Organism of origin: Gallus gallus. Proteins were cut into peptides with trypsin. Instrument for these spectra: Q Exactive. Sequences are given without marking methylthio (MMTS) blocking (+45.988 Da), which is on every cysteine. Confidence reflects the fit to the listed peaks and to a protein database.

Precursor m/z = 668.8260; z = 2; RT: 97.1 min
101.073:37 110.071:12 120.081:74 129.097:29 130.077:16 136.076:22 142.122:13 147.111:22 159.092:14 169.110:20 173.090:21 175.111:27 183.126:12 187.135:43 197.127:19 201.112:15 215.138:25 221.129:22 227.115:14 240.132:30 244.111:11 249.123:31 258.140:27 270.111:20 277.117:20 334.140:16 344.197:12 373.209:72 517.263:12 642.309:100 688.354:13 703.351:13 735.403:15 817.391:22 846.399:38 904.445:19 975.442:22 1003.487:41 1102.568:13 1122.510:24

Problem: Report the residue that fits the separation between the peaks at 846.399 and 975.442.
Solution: The gap comes to 129.043. The residue that fits is glutamate (E), residue mass 129.043.

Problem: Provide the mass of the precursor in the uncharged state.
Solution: M = (m/z − 1.00728) × 2 = 1335.637 Da.

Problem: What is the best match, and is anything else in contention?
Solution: ITFEGFPGDPEK (near certain)

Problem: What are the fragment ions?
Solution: immonium F at 120.081, y1 at 147.111, b2-H2O at 197.127, b2 at 215.138, PGD internal at 270.111, FEG internal at 334.140, b3-H2O at 344.197, y3 at 373.209, y6 at 642.309, y8 at 846.399, y9 at 975.442, y10 at 1122.510